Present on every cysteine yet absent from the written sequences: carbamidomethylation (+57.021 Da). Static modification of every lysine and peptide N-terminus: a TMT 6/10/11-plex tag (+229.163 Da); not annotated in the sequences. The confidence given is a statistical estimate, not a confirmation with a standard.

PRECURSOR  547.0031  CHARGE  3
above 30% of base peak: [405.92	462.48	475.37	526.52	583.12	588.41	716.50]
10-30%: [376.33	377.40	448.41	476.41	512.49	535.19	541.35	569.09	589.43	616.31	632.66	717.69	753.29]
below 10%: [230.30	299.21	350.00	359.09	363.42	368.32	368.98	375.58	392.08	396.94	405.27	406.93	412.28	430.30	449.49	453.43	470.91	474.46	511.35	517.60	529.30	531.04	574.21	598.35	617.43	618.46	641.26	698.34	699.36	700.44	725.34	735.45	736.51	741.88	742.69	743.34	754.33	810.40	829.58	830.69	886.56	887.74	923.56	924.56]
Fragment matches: y1 376.33; y2 475.37; y3 588.41; y4 716.50; y5 829.58; y6 886.56; y7^2 512.49; b3 529.30; b4 616.31; b5 753.29; b6 810.40; b6^2 405.92; b7 923.56; b7^2 462.48; b8^2 526.52; b9^2 583.12; b4-H2O 598.35; b10^2 or y10-NH3^2 632.66; prec-H2O^3 541.35; y2 13C 476.41; y3 13C 589.43; b4 13C 617.43; y4 13C 717.69; b5 13C 754.33; y5 13C 830.69; y6 13C 887.74; b7 13C 924.56
Peptide candidates:
* EAVSHGIQIVK 0.99
Formula: C68[13C]8H129N17[15N]2O20 | Calculated monoisotopic mass: 1637.9870 Da | Error: +0.3 ppm | Explained intensity: 76% | Organism: Paratrimastix pyriformis | Order taken from the database: E1-V3

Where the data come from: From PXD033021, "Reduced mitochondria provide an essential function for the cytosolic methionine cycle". Species: Paratrimastix pyriformis. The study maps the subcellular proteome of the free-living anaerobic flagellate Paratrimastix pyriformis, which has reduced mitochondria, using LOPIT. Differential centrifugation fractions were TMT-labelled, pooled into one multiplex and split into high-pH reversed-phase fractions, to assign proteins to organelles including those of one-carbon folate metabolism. Sample details: material: cells; tmt channels: differential centrifugation subcellular fractions (LOPIT). Protein cleavage by trypsin. Instrument: Orbitrap Fusion, CID. Fragment m/z values are accurate only to about 0.5.